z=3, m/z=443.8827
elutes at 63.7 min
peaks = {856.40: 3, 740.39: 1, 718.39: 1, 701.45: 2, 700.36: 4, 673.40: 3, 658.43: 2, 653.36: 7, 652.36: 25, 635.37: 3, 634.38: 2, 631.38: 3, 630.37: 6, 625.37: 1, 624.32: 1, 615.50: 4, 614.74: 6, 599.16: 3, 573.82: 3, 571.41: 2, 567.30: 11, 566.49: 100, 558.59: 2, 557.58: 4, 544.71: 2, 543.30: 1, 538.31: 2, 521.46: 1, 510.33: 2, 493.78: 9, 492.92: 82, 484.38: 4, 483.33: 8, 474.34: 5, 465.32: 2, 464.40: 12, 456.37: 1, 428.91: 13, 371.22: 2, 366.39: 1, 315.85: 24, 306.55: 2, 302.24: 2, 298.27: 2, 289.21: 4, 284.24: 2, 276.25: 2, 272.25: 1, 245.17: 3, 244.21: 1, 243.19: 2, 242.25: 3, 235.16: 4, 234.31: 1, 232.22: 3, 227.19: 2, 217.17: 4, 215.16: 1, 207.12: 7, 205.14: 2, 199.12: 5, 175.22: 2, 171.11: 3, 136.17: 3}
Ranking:
* TPFGAPEFH[Carbamidomethyl]NR [0.90]
Modifications: carbamidomethylation on H9 | Elemental formula: C60H84N18O17 | Theoretical neutral mass: 1328.6262 Da | Mass error: +0.1 ppm | Explained intensity: 64% | Bonds covered: 8 of 10 | Source protein: Iron-containing redox enzyme family protein (B9G79_06940, A0A1Z3N7A0) | Location: 58-68 | Taxon: Bdellovibrio bacteriovorus | Measured neutral mass: 1328.626 Da
Fragment assignments:
175.22: y_1
289.21: y_2
483.33: y_3
242.25: y_3^2
630.37: y_4
315.85: y_4^2
856.40: y_6
428.91: y_6^2
464.40: y_7^2
492.92: y_8^2
566.49: y_9^2
199.12: b_2
474.34: b_5
700.36: b_7
171.11: a_2
631.38: y_4+i
701.45: b_7+i

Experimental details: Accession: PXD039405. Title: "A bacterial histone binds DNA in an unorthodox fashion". Sample details: organism: Bdellovibrio bacteriovorus; material: cells; extract: sucrose gradient top fraction (soluble cytosolic proteins); method: LTQ Orbitrap Velos, CID, 120 min stepped gradient. Enzymatic digestion was performed using trypsin. The technique used to fragment the peptides was CID. The fragment scans are low resolution (about ±0.5 m/z).